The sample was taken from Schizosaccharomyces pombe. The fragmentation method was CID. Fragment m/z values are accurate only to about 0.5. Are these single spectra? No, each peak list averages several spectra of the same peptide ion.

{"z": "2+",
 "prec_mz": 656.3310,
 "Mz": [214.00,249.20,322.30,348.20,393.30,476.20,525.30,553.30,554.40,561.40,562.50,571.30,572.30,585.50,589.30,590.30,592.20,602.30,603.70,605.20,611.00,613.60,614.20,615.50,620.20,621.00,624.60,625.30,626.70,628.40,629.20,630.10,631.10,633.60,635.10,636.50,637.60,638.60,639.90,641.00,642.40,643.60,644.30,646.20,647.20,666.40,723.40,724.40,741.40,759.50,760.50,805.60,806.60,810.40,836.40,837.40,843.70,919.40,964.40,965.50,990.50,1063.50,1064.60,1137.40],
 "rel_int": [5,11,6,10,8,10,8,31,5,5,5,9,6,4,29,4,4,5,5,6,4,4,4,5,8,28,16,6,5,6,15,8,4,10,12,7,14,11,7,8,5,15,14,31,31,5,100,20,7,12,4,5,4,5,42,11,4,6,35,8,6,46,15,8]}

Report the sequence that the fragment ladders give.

With m/z 656.3310 and charge 2+, the precursor has a neutral mass of 1310.647 Da.

y ions, from the C-terminus, starting at water plus a proton (19.018):
y2 322.30: +303.28 = possibly F + R, or M(+15.99) + R
y3 393.30: +71.00 = A
y? 553.30: +160.00 = possibly C + G
y? 666.40: +113.10 = L/I
y? 723.40: +57.00 = G
y? 836.40: +113.00 = L/I
y? 964.40: +128.00 = K/Q
y? 1063.50: +99.10 = V
From the last y ion to the intact peptide (MH+): 248.15 = possibly F + T, or M(+15.99) + T

Starting from a proton (1.007), the b series reads from the N-terminus:
b2 249.20: +248.19 = possibly F + T, or M(+15.99) + T
b3 348.20: +99.00 = V
b4 476.20: +128.00 = K/Q
b5 589.30: +113.10 = L/I
b6 646.20: +56.90 = G
b7 759.50: +113.30 = L/I
b? 919.40: +159.90 = possibly C + G
b? 990.50: +71.10 = A
b? 1137.40: +146.90 = F
The whole peptide (MH+ - H2O) lies 156.24 above the last b ion, matching R

From these steps alone: [248.19]V(K/Q)LGL[159.90]AFR. Mass does not tell L from I, so L stands for either.

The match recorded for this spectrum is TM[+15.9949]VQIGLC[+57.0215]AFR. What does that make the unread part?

Gap 248.19 -> TM[+15.9949] (248.083)
Gap 159.90 -> C[+57.0215] (160.031)
The whole peptide comes to 1310.648 Da, against 1310.647 measured.

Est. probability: 99%
Explained peaks: [(322.30, "y2"), (393.30, "y3"), (553.30, "y4"), (666.40, "y5"), (723.40, "y6"), (836.40, "y7"), (964.40, "y8"), (1063.50, "y9"), (249.20, "b2"), (348.20, "b3"), (476.20, "b4"), (589.30, "b5"), (646.20, "b6"), (759.50, "b7"), (919.40, "b8"), (990.50, "b9"), (1137.40, "b10"), (571.30, "b5-18"), (628.40, "b6-18"), (629.20, "b6-17"), (741.40, "b7-18"), (561.40, "a5"), (554.40, "y4+i"), (590.30, "b5+i"), (630.10, "b6-17+i"), (724.40, "y6+i"), (760.50, "b7+i"), (837.40, "y7+i"), (965.50, "y8+i"), (1064.60, "y9+i")]